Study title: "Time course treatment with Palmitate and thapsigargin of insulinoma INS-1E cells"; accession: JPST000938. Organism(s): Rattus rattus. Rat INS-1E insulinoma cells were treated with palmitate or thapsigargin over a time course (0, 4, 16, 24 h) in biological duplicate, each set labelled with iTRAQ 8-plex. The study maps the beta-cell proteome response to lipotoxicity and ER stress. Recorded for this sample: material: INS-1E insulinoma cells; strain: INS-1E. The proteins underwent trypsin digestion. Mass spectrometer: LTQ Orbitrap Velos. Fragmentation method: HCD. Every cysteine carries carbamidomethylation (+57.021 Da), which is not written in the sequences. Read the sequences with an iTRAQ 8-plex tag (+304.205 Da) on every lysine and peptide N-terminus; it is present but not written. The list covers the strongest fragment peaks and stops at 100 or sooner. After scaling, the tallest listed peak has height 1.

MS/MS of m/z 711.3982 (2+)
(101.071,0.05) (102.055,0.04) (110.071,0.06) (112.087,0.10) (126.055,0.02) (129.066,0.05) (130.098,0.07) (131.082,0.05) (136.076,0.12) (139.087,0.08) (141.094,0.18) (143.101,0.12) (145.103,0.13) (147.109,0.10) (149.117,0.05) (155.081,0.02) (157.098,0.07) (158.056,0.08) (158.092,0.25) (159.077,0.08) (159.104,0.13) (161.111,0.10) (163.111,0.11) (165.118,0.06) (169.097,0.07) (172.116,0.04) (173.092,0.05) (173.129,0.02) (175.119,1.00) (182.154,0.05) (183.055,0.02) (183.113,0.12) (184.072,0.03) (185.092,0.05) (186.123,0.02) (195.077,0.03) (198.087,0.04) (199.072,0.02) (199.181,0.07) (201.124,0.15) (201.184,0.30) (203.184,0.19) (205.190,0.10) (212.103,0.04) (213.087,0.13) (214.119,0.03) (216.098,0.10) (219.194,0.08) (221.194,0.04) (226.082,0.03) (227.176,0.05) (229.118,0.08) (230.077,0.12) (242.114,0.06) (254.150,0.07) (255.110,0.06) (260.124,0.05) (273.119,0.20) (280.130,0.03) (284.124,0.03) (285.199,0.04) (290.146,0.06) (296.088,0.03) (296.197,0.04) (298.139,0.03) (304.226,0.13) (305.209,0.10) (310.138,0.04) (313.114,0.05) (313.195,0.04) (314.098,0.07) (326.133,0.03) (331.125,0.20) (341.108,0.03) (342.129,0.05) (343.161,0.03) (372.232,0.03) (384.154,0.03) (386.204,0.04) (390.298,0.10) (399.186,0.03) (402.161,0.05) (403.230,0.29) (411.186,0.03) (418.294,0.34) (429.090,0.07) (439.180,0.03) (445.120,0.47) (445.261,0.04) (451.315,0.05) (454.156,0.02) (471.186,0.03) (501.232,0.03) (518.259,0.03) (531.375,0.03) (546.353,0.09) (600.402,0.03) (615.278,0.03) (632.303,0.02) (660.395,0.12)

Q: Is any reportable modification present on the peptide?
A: No, none.

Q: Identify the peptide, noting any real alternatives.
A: ILSATNDLDR
Match confidence: 99%
Lower-ranked matches: n/a

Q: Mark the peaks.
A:
mz,ion
175.119,y1
418.294,b1
403.230,y3
158.092,y1-17
331.125,internal-TND
273.119,y2-17
390.298,a1
305.209,whole tag
112.087,imm R-17
290.146,y2
242.114,internal-SAT-18
313.114,internal-TND-18
402.161,internal-ATND
260.124,internal-SAT
386.204,y3-17
518.259,y4
343.161,internal-NDL
531.375,b2
501.232,y4-17
600.402,b3-18
615.278,y5-17
632.303,y5

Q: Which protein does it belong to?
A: Mediator of RNA polymerase II transcription subunit 16 (Med16, A6K8V2, Rattus norvegicus), residues 366 to 375.